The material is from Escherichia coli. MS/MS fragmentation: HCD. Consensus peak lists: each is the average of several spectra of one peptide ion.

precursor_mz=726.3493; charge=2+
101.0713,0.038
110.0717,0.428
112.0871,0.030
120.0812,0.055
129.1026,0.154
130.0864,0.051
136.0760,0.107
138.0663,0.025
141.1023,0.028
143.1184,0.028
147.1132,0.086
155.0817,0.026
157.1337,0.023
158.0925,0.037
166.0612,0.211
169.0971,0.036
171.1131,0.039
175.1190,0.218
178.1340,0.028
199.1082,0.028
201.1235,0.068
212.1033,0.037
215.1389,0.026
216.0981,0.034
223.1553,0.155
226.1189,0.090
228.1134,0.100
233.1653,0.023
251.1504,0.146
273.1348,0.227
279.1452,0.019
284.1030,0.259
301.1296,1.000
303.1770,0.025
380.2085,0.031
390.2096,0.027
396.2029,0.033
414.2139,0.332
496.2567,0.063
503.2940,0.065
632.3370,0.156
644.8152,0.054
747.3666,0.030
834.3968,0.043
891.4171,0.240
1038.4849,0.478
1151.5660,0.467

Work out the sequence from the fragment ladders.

A neutral mass of 1450.684 Da follows from the precursor at m/z 726.3493 with charge 2+.

The y ions, taken from the C-terminus, build up from water plus a proton (19.018):
y1 175.1190: +156.1012 = R
y2 303.1770: +128.0580 = Q
y3 390.2096: +87.0326 = S
y4 503.2940: +113.0844 = L/I
y5 632.3370: +129.0430 = E
y6 747.3666: +115.0296 = D
y7 834.3968: +87.0302 = S
y8 891.4171: +57.0203 = G
y9 1038.4849: +147.0678 = F
y10 1151.5660: +113.0811 = L/I
From the last y ion to the intact peptide (MH+): 300.13 = a gap (could be H + Y, or N + W, in either order)

b series from the N-terminal end, starting value H+ (1.007):
b2 301.1296: +300.1223 = a gap (could be H + Y, or N + W, in either order)
b3 414.2139: +113.0843 = L/I

These steps get as far as <300.1223>LFGSDELSQR, leaving the gaps open. L is written for L/I.

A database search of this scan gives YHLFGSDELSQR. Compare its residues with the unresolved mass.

The gap of 300.1223 is YH, calculated 300.122.
The whole peptide comes to 1450.684 Da, against 1450.684 measured.

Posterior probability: 99%
Peaks accounted for:
  175.1190 y1+ +R
  303.1770 y2+ +Q
  390.2096 y3+ +S
  503.2940 y4+ +L
  632.3370 y5+ +E
  747.3666 y6+ +D
  834.3968 y7+ +S
  891.4171 y8+ +G
  1038.4849 y9+ +F
  1151.5660 y10+ +L
  644.8152 y11++ +H
  301.1296 b2+ +YH
  414.2139 b3+ +L
  158.0925 y1-NH3+
  396.2029 b3-H2O+
  273.1348 a2+
  201.1235 int LS
  216.0981 int SQ
  223.1553 int HL-CO
  251.1504 int HL
  101.0713 Q immonium
  110.0717 H immonium
  112.0871 R-NH3 immonium
  120.0812 F immonium
  136.0760 Y immonium